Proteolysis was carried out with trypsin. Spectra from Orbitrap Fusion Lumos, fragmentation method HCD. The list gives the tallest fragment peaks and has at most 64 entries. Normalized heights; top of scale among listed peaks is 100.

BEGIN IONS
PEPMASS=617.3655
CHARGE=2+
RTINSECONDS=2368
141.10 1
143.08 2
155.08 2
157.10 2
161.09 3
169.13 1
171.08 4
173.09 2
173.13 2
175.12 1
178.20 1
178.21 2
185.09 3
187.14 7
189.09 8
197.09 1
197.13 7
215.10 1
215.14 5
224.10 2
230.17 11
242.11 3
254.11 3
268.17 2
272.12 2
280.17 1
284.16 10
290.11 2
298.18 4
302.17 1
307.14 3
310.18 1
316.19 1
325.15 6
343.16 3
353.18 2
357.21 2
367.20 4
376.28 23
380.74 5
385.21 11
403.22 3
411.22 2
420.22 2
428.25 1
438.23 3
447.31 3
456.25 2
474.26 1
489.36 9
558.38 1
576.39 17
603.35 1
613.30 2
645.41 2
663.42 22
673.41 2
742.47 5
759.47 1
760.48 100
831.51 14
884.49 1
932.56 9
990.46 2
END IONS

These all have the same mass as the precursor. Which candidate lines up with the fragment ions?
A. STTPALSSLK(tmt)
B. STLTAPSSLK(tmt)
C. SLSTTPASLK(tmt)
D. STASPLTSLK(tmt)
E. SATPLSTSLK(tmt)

It is B, STLTAPSSLK(tmt). Looking at matched b and y ions, we get 5 for A, 12 for B, 3 for C, 4 for D and 3 for E.

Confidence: confident
Fragment assignments:
376.28	y1+ +K(tmt)
489.36	y2+ +L
576.39	y3+ +S
663.42	y4+ +S
760.48	y5+ +P
380.74	y5++
831.51	y6+ +A
932.56	y7+ +T
189.09	b2+ +ST
302.17	b3+ +L
403.22	b4+ +T
474.26	b5+ +A
558.38	y3-H2O+
645.41	y4-H2O+
742.47	y5-H2O+
171.08	b2-H2O+
284.16	b3-H2O+
385.21	b4-H2O+
456.25	b5-H2O+
161.09	a2+
155.08	internal-TA-H2O
157.10	internal-PS-CO
173.09	internal-TA
185.09	internal-PS
187.14	internal-TL-CO
197.13	internal-TL-H2O
215.14	internal-TL
254.11	internal-PSS-H2O
272.12	internal-PSS
298.18	internal-TLT-H2O
316.19	internal-TLT
343.16	internal-APSS
230.17	intact tag